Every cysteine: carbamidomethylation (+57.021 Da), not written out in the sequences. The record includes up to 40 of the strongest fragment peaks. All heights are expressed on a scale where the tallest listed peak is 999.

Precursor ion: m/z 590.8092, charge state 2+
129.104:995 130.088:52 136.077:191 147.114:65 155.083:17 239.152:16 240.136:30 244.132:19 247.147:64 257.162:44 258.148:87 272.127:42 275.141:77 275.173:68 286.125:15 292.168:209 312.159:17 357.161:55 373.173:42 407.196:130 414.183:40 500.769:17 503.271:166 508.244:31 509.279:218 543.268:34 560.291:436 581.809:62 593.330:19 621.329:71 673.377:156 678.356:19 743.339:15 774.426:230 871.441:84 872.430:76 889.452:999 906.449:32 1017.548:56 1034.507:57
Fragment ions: 147.114 [y1 +K], 275.173 [y2 +Q], 503.271 [y4 +PM], 560.291 [y5 +G], 673.377 [y6 +L], 774.426 [y7 +T], 889.452 [y8 +D], 1017.548 [y9 +K], 509.279 [y9++], 292.168 [b2 +YK], 407.196 [b3 +D], 508.244 [b4 +T], 621.329 [b5 +L], 678.356 [b6 +G], 906.449 [b8 +PM], 1034.507 [b9 +Q], 129.104 [y1-H2O], 130.088 [y1-NH3], 257.162 [y2-H2O], 258.148 [y2-NH3], 543.268 [y5-NH3], 871.441 [y8-H2O], 872.430 [y8-NH3], 500.769 [y9-NH3++], 275.141 [b2-NH3], 581.809 [precursor-H2O++], 155.083 [internal GP], 244.132 [internal KD], 286.125 [internal GPM], 357.161 [internal PMQ], 414.183 [internal GPMQ], 136.077 [Y immonium]
Best match: YKDTLGPMQK (prob. 0.99)
Calculated monoisotopic mass: 1179.5958 Da
Precursor mass error: +6.8 ppm
Bond coverage: 8 of 9
Taxon: Homo sapiens
Measured neutral mass: 1179.604 Da
Order not fixed by the main ion series: P7-M8

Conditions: The sample analysed here came from Homo sapiens. Precursor fragmentation: HCD.